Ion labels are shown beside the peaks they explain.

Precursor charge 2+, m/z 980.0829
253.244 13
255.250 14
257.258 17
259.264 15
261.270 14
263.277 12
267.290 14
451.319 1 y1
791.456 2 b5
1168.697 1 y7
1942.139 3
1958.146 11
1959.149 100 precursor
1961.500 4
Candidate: [TMTpro]-QTLGSPVFQFVK[TMTpro], 0.60
Measured neutral mass: 1958.151 Da

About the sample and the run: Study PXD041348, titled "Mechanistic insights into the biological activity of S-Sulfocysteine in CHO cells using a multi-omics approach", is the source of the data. Biological source: Cricetulus griseus. Experimental condition: run type: fraction series; strain: CHO-K1 GS; material: cells; extract: tryptic peptides, high pH reversed-phase fraction; fraction: fraction 4. enzyme=trypsin. Instrument: timsTOF Pro.